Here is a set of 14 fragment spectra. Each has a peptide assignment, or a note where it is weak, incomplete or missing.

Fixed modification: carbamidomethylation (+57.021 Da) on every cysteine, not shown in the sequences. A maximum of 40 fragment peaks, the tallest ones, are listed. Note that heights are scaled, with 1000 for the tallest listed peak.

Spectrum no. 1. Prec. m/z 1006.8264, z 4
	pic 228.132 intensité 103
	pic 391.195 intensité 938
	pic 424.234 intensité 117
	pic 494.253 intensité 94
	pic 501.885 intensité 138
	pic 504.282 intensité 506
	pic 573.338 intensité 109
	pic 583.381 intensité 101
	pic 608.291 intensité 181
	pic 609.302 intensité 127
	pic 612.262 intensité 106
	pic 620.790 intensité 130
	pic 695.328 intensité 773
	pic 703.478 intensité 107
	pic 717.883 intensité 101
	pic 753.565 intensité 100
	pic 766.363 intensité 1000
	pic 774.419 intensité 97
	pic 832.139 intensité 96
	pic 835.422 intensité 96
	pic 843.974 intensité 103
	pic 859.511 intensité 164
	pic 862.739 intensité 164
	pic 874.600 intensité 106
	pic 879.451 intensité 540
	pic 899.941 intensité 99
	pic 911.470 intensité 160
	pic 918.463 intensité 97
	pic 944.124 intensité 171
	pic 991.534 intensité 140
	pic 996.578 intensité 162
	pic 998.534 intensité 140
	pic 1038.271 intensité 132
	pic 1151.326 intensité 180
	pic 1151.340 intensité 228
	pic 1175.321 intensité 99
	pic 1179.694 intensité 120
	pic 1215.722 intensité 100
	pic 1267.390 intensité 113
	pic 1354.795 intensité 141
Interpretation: NLYIAGFSLLLSFLLRRLVTLISQQATLLASNEAFK
Probability: 60%
Neutral mass: 4023.276 Da
Ions assigned:
- 494.253: y4
- 608.291: y5
- 695.328: y6
- 766.363: y7
- 879.451: y8
- 228.132: b2
- 391.195: b3
- 504.282: b4

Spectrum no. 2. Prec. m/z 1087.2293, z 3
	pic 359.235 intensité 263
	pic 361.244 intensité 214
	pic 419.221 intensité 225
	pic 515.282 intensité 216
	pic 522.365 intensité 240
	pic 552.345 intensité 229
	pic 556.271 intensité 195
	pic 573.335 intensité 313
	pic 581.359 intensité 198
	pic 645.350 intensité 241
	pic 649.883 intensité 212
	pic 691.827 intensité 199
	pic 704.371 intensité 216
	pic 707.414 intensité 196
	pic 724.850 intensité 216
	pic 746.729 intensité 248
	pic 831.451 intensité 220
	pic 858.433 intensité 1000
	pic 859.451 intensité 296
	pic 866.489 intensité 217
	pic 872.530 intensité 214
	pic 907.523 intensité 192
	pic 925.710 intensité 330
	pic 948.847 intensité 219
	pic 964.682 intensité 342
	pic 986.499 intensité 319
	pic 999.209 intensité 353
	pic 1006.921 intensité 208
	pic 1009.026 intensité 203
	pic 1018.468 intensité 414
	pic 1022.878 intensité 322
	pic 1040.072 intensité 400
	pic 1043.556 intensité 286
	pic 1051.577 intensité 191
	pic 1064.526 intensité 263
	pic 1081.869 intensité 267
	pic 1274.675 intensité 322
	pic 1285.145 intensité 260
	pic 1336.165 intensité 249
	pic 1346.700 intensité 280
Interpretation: NKILIFGLFEETALAAFLSYCPGMDVALR
Probability: 90%
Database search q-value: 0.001
Neutral mass: 3258.666 Da
Ions assigned:
- 359.235: y3
- 573.335: y5
- 704.371: y6
- 858.433: y8
- 1018.468: y9
- 866.489: b16^2+
- 1040.072: b19^2+

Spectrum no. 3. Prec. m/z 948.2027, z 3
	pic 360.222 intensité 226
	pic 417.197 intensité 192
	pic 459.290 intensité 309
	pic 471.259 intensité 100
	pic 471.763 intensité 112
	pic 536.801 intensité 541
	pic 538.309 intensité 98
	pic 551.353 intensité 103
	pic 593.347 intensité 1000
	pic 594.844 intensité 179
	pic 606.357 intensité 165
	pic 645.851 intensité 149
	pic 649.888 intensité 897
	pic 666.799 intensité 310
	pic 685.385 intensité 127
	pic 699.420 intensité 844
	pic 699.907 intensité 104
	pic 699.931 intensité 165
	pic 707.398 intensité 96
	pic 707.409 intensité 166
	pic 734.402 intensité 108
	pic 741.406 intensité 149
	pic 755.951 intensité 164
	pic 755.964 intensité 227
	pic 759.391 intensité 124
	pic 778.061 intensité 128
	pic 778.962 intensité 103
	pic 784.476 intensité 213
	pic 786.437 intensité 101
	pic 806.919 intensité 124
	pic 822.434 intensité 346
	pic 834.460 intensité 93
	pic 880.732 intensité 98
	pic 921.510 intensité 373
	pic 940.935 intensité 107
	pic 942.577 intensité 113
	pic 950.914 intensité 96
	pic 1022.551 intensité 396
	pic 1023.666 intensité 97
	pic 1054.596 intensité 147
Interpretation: AGLVM[+15.9949]SAITVIILVLYFTVDTFVVNK
Probability: 90%
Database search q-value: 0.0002
Neutral mass: 2841.586 Da
Ions assigned:
- 360.222: y3
- 459.290: y4
- 606.357: y5
- 707.409: y6
- 822.434: y7
- 921.510: y8
- 1022.551: y9
- 741.406: b8-H2O
- 1054.596: b11-H2O
- 417.197: internal TVDT

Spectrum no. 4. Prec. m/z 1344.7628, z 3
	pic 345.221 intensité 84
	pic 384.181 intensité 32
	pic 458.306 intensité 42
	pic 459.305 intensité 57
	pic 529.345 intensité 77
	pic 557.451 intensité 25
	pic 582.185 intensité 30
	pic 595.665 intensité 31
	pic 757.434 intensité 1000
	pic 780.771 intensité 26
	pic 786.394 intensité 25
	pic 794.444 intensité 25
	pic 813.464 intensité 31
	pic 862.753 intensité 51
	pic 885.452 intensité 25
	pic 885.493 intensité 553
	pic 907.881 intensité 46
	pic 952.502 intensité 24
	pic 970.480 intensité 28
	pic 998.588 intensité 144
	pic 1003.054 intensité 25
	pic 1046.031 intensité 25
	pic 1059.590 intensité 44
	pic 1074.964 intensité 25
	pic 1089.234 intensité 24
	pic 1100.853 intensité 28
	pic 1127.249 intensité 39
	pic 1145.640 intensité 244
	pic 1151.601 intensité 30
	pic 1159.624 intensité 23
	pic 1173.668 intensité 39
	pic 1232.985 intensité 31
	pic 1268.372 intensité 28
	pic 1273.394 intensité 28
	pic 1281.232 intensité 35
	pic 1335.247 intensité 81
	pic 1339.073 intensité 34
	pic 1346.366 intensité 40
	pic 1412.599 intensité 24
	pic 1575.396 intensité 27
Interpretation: NSLAHFSPQGTPISLIPMLIIIETISLFIQPMALAVR
Probability: 60%
Neutral mass: 4031.267 Da
Ions assigned:
- 345.221: y3
- 458.306: y4
- 529.345: y5
- 757.434: y7
- 885.493: y8
- 998.588: y9
- 1145.640: y10
- 1335.247: b25-H2O^2+
- 1339.073: p-NH3^3+

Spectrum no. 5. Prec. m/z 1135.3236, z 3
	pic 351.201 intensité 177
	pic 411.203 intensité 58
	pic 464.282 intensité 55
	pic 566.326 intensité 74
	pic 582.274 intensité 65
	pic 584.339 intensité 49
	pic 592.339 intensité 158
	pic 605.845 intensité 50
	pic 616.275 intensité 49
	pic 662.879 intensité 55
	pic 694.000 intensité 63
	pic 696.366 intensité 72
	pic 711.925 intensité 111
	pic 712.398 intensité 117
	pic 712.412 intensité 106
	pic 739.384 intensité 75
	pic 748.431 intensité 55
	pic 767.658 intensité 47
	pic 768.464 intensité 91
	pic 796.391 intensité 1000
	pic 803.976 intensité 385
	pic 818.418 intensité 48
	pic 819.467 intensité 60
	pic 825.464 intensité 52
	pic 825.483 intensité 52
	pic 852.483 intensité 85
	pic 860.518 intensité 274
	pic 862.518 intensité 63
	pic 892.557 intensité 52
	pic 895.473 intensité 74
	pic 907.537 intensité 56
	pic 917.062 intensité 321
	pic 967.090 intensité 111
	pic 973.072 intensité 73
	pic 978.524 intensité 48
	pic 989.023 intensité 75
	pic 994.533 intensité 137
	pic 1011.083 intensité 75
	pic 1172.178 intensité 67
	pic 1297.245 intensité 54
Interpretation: IIGNSVGALGNLTLVLAIIVFIFAVVGM[+15.9949]QLFGK
Probability: 90%
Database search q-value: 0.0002
Neutral mass: 3402.949 Da
Ions assigned:
- 351.201: y3
- 464.282: y4
- 592.339: y5
- 739.384: y6
- 796.391: y7
- 895.473: y8
- 994.533: y9
- 584.339: b6
- 712.398: b8
- 825.483: b9
- 566.326: b6-H2O
- 978.524: b11-H2O

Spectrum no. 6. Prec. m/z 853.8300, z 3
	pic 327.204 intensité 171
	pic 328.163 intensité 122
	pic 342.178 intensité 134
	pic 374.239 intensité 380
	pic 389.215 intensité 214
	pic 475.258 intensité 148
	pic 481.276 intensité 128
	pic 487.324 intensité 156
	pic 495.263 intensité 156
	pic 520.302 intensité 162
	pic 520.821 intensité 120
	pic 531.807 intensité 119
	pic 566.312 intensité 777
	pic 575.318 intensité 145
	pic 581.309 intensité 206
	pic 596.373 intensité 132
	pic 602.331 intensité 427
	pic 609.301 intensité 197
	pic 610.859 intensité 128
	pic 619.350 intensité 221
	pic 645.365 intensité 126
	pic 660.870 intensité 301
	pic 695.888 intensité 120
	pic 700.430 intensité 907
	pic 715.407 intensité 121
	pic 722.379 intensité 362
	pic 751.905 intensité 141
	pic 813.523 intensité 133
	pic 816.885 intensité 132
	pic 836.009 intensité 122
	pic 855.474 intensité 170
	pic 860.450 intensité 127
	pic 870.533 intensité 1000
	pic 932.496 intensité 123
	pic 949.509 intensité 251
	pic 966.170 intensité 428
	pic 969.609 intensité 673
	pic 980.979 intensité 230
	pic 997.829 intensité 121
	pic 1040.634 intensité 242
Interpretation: FIQGYLGAVISAVSIAVGLNVLVQK
Probability: 90%
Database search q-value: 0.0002
Neutral mass: 2558.468 Da
Ions assigned:
- 374.239: y3
- 487.324: y4
- 700.430: y6
- 813.523: y7
- 870.533: y8
- 969.609: y9
- 1040.634: y10
- 520.821: y10^2+
- 389.215: b3
- 609.301: b5
- 722.379: b6
- 949.509: b9
- 932.496: b9-NH3

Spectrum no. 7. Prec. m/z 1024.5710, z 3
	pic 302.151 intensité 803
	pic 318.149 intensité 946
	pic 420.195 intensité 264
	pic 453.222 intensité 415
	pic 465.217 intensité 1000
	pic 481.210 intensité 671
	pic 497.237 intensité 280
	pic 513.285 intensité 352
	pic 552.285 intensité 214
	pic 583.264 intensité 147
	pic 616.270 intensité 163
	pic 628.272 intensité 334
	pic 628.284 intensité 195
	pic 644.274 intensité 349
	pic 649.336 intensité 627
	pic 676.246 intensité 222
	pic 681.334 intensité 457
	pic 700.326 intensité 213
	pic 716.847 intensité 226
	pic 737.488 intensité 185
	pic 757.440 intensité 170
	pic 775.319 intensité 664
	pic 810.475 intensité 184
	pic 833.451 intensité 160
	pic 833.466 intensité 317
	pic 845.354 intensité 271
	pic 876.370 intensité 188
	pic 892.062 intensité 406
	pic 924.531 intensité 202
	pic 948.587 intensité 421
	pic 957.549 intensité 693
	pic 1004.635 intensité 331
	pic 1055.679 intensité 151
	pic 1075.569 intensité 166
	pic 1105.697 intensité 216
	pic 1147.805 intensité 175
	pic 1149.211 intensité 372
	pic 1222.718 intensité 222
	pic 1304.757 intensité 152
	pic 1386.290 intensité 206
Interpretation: AMVYYM[+15.9949]STTIIAAVLGVILVLAIHPGNPK
Probability: 60%
Could also be: AM[+15.9949]VYYMSTTIIAAVLGVILVLAIHPGNPK (confidence 30%)
Too few site-determining ions to place the modification firmly.
Neutral mass: 3070.691 Da
Ions assigned for the first candidate:
- 649.336: y6
- 833.466: y8
- 1004.635: y20^2+
- 1105.697: y22^2+
- 1149.211: y23^2+
- 1222.718: y24^2+
- 302.151: b3
- 465.217: b4
- 628.284: b5
- 775.319: b6

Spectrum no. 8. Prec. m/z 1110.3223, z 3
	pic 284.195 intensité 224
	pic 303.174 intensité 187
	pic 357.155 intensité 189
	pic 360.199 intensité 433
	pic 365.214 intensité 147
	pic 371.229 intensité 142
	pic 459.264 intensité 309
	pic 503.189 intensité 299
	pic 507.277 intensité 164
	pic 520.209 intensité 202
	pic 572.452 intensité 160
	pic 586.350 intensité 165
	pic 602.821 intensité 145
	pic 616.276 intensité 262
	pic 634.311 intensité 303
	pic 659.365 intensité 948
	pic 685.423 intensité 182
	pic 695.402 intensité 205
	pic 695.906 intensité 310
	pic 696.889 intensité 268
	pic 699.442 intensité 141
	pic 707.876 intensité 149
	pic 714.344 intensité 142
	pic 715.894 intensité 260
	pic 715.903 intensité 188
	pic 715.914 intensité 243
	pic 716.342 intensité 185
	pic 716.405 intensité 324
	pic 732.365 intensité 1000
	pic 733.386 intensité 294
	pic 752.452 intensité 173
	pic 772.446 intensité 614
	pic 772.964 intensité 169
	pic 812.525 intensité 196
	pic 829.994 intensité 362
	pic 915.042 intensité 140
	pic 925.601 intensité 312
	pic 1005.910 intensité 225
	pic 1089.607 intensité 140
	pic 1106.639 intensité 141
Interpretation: NGGGAYLVPYLVLLIIIGIPLFFLELAVGQR
Probability: 90%
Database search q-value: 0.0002
Neutral mass: 3327.945 Da
Ions assigned:
- 303.174: y2
- 360.199: y3
- 459.264: y4
- 772.446: y7
- 695.402: y12^2+
- 357.155: b5
- 520.209: b6
- 732.365: b8
- 503.189: b6-NH3
- 616.276: b7-NH3
- 714.344: b8-H2O
- 284.195: internal IIG
- 699.442: internal PYLVLL
- 695.906: y12^2+ isotope

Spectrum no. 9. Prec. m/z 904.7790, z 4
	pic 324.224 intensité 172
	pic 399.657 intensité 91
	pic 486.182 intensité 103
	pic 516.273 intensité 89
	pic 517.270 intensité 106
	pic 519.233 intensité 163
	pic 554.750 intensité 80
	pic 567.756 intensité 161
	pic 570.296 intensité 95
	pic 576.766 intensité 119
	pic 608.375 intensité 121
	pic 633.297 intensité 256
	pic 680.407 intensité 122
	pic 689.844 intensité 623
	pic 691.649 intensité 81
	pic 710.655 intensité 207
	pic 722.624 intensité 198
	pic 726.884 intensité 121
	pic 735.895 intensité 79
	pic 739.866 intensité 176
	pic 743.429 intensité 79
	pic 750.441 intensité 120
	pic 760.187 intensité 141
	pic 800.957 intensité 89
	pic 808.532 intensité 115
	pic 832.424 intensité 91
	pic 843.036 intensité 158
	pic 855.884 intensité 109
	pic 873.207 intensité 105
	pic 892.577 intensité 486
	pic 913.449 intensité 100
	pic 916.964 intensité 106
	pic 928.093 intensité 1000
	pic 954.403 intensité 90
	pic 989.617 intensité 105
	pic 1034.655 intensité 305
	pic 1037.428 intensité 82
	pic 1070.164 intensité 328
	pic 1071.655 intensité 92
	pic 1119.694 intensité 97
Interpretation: GPWPCENLTPLLVAGGVAVATIALILGVAFLARKK
Probability: 60%
Neutral mass: 3615.087 Da
Ions assigned:
- 989.617: y9
- 843.036: y16^2+
- 892.577: y17^2+
- 928.093: y18^2+
- 1034.655: y21^2+
- 1070.164: y22^2+
- 1119.694: y23^2+
- 954.403: b8
- 1037.428: b9-H2O
- 324.224: internal PLL

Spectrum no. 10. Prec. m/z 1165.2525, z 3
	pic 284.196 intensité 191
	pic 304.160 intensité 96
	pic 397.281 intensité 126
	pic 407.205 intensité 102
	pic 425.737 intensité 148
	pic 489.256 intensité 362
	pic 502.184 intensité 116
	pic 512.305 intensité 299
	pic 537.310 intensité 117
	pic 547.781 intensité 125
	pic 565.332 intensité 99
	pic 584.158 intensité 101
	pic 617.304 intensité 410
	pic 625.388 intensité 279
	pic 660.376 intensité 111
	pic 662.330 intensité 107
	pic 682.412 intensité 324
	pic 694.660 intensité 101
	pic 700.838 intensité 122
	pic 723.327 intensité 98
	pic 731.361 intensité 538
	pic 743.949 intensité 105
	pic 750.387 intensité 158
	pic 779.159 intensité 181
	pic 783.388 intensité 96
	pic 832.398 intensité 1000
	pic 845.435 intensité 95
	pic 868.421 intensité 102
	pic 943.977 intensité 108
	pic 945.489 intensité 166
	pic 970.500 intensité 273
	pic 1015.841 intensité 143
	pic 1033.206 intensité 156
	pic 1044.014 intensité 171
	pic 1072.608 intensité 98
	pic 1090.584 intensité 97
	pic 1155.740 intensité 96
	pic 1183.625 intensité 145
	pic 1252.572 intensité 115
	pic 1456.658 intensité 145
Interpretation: AVLLDLGFSGVWSFLWFVGFCFLTNQWQR
Probability: 90%
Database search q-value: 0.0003
Neutral mass: 3492.736 Da
Ions assigned:
- 489.256: y3
- 617.304: y4
- 731.361: y5
- 832.398: y6
- 945.489: y7
- 1252.572: y9
- 1456.658: y11
- 284.196: b3
- 397.281: b4
- 512.305: b5
- 625.388: b6
- 682.412: b7
- 1072.608: b11

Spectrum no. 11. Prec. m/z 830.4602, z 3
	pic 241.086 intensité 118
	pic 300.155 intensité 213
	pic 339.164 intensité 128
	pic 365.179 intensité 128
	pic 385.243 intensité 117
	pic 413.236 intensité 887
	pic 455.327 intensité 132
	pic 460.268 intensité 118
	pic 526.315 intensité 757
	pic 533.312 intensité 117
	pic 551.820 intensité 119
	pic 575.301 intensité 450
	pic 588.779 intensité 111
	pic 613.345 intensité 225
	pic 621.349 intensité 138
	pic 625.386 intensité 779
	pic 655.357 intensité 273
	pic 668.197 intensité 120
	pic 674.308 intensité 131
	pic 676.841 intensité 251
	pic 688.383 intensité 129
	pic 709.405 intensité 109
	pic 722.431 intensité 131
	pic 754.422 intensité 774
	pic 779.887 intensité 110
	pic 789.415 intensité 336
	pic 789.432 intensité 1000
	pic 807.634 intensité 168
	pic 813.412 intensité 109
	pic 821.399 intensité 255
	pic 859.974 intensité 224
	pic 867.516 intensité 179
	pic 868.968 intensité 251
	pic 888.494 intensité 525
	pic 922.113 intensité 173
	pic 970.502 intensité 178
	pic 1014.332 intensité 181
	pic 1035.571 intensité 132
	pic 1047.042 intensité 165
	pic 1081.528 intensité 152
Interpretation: AVELLVELASLQTSFVTLDEAIK
Probability: 99%
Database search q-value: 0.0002
Neutral mass: 2488.359 Da
Ions assigned:
- 460.268: y4
- 575.301: y5
- 688.383: y6
- 789.432: y7
- 888.494: y8
- 1035.571: y9
- 300.155: b3
- 413.236: b4
- 526.315: b5
- 625.386: b6
- 754.422: b7
- 867.516: b8
- 859.974: y16-NH3^2+
- 385.243: a4

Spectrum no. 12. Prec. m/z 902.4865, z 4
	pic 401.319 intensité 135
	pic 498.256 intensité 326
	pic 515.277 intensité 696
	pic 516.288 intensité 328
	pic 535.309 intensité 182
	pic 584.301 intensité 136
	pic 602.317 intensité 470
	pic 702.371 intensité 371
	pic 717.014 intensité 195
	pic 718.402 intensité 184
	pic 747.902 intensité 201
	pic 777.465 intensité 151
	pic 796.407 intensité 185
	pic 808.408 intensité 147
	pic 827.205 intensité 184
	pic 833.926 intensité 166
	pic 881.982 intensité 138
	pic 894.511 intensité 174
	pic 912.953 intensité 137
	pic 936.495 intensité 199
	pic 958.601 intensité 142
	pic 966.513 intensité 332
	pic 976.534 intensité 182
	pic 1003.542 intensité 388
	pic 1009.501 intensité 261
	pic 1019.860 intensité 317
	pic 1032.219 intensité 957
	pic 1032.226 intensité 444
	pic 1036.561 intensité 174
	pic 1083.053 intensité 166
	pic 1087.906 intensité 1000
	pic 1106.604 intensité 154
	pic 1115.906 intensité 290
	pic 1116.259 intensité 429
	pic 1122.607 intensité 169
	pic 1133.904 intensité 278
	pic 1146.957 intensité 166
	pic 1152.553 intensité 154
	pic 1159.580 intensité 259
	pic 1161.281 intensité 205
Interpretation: none found
Neutral mass: 3605.917 Da

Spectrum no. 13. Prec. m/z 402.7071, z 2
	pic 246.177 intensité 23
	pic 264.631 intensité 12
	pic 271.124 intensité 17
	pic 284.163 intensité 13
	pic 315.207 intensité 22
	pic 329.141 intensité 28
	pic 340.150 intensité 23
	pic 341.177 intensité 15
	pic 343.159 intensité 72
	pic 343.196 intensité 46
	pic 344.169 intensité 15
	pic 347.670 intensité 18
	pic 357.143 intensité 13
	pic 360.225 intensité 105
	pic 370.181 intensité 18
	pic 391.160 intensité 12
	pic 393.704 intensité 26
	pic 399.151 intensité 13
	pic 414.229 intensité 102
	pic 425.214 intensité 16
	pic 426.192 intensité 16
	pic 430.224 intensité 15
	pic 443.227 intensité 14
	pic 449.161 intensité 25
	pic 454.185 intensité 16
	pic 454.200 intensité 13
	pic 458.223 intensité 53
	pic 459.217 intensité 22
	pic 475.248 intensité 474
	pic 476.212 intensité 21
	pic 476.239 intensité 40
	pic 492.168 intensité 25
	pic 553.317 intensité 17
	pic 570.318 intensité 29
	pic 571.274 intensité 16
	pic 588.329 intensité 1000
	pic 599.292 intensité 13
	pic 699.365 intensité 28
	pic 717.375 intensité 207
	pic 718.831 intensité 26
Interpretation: SEIDNVK
Probability: 95%
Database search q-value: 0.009
Neutral mass: 803.400 Da
Ions assigned:
- 246.177: y2
- 360.225: y3
- 475.248: y4
- 588.329: y5
- 717.375: y6
- 343.196: y3-NH3
- 458.223: y4-NH3
- 570.318: y5-H2O
- 699.365: y6-H2O
- 393.704: p-H2O^2+
- 329.141: internal DNV
- 343.159: internal IDN

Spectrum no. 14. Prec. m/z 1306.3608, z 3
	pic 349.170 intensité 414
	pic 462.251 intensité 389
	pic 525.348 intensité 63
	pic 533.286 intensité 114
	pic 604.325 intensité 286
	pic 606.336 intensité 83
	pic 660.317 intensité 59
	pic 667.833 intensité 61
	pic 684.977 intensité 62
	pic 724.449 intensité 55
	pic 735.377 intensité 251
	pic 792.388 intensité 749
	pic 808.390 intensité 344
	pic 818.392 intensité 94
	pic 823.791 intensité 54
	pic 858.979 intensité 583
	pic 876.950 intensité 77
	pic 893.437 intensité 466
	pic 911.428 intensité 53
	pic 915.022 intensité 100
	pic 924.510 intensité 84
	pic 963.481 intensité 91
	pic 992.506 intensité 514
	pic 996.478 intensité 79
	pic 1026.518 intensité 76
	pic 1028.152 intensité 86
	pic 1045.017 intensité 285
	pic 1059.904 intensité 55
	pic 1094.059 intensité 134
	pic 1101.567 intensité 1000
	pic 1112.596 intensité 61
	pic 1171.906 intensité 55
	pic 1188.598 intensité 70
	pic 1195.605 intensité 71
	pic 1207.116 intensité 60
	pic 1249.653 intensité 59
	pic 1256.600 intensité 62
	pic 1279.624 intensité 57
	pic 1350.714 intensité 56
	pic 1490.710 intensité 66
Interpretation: YFSFPGELLM[+15.9949]RMLQM[+15.9949]LVLPLIISSLVTGMAALDSK
Probability: 35%
Could also be: YFSFPGELLMRM[+15.9949]LQM[+15.9949]LVLPLIISSLVTGMAALDSK (confidence 30%); YFSFPGELLM[+15.9949]RM[+15.9949]LQMLVLPLIISSLVTGMAALDSK (confidence 20%)
Too few site-determining ions to place the modification firmly.
Neutral mass: 3916.061 Da
Ions assigned for the first candidate:
- 349.170: y3
- 462.251: y4
- 533.286: y5
- 604.325: y6
- 735.377: y7
- 792.388: y8
- 893.437: y9
- 992.506: y10
- 915.022: y18^2+
- 1045.017: b17^2+
- 1101.567: b18^2+

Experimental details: Origin (species): Rattus norvegicus. Sample details: strain: Sprague-Dawley; material: dorsal hippocampus CA1; extract: K27 polyubiquitin immunoprecipitation; sex: female. Protease for the digest: trypsin. The mass spectrometer used for acquisition was Bruker Daltonics timsTOF series.